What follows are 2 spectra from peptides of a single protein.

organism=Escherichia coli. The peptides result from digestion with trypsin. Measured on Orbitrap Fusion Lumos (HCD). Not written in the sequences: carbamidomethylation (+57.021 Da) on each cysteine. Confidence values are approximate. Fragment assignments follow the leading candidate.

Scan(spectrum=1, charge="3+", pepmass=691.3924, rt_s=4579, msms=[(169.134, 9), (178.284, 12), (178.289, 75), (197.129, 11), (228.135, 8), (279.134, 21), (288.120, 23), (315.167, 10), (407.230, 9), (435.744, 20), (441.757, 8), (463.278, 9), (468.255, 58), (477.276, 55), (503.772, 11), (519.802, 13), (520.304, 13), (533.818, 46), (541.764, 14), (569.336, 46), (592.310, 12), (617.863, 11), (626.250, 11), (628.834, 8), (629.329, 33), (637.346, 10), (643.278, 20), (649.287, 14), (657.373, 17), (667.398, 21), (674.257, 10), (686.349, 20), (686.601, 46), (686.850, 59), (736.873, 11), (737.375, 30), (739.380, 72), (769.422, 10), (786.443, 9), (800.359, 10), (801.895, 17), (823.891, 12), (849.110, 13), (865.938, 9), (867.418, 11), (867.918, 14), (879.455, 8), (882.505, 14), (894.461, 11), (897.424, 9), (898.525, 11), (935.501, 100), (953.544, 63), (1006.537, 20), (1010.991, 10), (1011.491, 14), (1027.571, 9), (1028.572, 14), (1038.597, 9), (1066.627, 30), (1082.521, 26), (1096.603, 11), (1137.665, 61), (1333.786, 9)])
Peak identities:
y2	279.134
y3	407.230
y5	592.310
y6	739.380
y8	935.501
y8^2	468.255
y9	1006.537
y9^2	503.772
b6	769.422
b7	882.505
b7^2	441.757
b8	953.544
b8^2	477.276
b9	1066.627
b9^2	533.818
b10	1137.665
b10^2	569.336
b11^2	617.863
b12	1333.786
b12^2	667.398
internal PV-28	169.134
internal PV	197.129
internal PVFGQK	657.373
Proposed peptide: QLREELLAIAPVFGQKPY
How sure: 99%

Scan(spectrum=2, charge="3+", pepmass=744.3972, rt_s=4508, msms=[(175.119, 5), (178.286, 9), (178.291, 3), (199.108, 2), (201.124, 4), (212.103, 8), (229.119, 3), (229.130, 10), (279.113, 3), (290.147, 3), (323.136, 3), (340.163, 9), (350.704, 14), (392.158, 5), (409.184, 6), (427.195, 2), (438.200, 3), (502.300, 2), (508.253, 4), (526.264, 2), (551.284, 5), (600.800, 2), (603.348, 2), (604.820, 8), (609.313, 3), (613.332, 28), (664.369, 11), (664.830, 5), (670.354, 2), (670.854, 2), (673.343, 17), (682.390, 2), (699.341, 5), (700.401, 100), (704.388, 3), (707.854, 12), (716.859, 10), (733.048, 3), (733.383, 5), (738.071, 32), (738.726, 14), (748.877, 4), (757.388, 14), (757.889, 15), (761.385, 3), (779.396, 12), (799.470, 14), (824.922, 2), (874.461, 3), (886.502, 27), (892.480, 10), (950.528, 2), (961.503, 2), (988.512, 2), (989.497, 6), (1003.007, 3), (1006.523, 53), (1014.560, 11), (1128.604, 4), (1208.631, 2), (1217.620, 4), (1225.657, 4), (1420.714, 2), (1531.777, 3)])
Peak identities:
y1	175.119
y2	290.147
y4	502.300
y5	603.348
y6	700.401
y6^2	350.704
y7	799.470
y8	886.502
y9	1014.560
y10	1128.604
y11	1225.657
y11^2	613.332
y12^2	670.354
b4	438.200
b5	551.284
b6	664.369
b7	779.396
b8	892.480
b9	1006.523
b11	1217.620
b14	1531.777
y6-18	682.390
y11-17	1208.631
y11-17^2	604.820
b7-18	761.385
b8-18	874.461
b9-18	988.512
b9-17	989.497
precursor-17^3	738.726
internal PT	199.108
internal DL-28	201.124
internal NP	212.103
internal DL	229.119
internal PNQ	340.163
internal PNQS	427.195
internal PNQSV	526.264
y12^2 iso1	670.854
Proposed peptide: PPQDLIDLNPNQSVPTLVDR
How sure: 99%

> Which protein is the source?
Stringent starvation protein A (sspA, P0ACA5).

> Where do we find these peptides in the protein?
PPQDLIDLNPNQSVPTLVDR (46-65), QLREELLAIAPVFGQKPY (131-148).

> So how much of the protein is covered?
38 of 212 residues covered (18%).